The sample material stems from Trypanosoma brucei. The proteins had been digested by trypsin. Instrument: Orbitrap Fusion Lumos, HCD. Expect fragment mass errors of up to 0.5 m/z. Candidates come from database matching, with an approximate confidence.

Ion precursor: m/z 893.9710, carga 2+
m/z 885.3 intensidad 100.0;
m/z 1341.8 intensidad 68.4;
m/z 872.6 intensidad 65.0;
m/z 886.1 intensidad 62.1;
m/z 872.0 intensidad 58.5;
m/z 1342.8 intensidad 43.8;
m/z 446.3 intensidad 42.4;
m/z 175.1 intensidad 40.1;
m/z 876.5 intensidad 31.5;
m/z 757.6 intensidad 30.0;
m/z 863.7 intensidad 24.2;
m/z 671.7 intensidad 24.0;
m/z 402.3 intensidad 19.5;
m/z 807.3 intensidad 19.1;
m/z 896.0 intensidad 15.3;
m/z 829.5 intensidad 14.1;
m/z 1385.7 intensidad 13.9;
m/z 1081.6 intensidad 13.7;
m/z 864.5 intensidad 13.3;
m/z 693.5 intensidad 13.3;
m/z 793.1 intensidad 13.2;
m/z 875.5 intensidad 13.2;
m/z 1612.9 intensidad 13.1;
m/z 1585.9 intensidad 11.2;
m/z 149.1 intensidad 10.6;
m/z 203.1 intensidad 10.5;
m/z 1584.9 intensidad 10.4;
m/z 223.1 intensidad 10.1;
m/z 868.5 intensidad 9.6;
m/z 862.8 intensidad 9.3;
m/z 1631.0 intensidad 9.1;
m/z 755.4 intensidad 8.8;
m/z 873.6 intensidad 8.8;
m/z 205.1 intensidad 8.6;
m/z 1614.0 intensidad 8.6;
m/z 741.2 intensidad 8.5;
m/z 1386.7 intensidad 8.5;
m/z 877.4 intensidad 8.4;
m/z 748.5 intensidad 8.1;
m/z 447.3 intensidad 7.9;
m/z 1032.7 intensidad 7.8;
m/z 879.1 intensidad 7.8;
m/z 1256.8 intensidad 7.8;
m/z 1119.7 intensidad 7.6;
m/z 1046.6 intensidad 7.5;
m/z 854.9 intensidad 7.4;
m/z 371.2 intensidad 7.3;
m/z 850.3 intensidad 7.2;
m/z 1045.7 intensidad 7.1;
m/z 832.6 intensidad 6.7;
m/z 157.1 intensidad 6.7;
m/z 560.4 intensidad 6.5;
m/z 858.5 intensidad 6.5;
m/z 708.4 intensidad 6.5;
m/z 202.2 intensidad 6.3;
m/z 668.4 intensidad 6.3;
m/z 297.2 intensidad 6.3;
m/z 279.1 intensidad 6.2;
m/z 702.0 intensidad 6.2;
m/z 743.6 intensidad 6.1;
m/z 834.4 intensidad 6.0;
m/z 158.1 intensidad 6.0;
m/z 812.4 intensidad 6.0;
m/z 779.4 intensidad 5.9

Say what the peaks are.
[(402.3, "y3 +QVR"), (668.4, "y5 +HE"), (755.4, "y6 +S"), (868.5, "y7 +L"), (1081.6, "y10 +GGV"), (1341.8, "y12 +PY"), (671.7, "y12^2"), (1584.9, "y14 +SR"), (793.1, "y14^2"), (203.1, "b2 +TT"), (446.3, "b4 +SR"), (1032.7, "b10"), (1119.7, "b11 +S"), (560.4, "b11^2"), (1256.8, "b12 +H"), (1385.7, "b13 +E"), (693.5, "b13^2"), (757.6, "b14^2 +Q"), (1612.9, "b15 +V"), (157.1, "y1-18"), (175.1, "y1 or a2"), (885.3, "precursor-18^2"), (447.3, "b4 iso1"), (1342.8, "y12 iso1"), (1386.7, "b13 iso1"), (1585.9, "y14 iso1"), (1614.0, "b15 iso1")]

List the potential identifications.
TTSRPYGGVLSHEQVR 99%

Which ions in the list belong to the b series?
b2, b4, b10, b11, b12, b13, b14 and b15.